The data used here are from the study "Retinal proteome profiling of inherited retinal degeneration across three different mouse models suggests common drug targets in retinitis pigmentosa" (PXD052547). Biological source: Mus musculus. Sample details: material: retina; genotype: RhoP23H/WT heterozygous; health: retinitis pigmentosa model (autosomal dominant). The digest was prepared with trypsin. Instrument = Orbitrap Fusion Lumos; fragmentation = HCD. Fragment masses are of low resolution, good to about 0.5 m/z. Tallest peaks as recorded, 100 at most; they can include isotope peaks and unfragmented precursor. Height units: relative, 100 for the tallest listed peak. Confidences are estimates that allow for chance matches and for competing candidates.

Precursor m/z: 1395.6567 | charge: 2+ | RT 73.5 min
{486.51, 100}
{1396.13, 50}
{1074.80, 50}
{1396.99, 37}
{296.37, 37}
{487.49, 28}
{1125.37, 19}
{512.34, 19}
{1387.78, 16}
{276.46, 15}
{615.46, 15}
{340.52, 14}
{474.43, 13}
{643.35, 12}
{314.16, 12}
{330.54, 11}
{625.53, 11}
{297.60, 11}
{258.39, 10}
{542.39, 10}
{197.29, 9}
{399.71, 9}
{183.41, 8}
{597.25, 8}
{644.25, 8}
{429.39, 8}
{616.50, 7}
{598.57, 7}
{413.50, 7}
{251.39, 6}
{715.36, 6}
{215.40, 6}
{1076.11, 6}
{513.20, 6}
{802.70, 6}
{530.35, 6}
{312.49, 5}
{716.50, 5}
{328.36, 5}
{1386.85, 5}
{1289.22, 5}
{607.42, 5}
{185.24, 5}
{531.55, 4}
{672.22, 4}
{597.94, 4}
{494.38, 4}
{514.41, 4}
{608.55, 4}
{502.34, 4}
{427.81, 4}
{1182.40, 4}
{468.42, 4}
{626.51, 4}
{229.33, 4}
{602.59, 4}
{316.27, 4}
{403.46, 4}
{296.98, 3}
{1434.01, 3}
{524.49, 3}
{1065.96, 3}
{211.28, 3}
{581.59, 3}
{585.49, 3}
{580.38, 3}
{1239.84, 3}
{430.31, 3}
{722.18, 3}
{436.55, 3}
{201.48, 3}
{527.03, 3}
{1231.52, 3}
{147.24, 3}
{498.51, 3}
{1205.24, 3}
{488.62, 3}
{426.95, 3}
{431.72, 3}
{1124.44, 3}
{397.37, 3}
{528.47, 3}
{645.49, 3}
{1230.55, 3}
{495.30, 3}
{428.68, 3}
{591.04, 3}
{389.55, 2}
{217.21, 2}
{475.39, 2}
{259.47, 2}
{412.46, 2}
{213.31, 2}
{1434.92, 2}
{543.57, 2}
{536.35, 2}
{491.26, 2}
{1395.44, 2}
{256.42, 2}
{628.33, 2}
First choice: LTVIDTPGFGDQINNEN[+0.9840]C[+57.0215]WEPIEK
Reliability: low
Not ruled out: LTVIDTPGFGDQINN[+0.9840]ENC[+57.0215]WEPIEK (very low); LTVIDTPGFGDQINNENC[+57.0215]WEPIEK picked at isotope +1 (very low); LTVIDTPGFGDQIN[+0.9840]NENC[+57.0215]WEPIEK (very low)
From protein: Neuronal-specific septin-3 (Septin3, Q9Z1S5) | Protein positions: 121-144 | Organism: Mus musculus
Ions assigned (top candidate): 147.24: y1 | 197.29: b2-H2O | 215.40: b2 | 258.39: y2-H2O | 276.46: y2 | 296.37: b3-H2O | 314.16: b3 | 468.42: y4-H2O | 486.51: y4 | 487.49: y4+i | 524.49: b5-H2O | 542.39: b5 | 543.57: b5+i | 615.46: y5 | 616.50: y5+i | 625.53: b6-H2O | 626.51: b6-H2O+i | 643.35: b6 | 1074.80: y18^2 | 1125.37: y19^2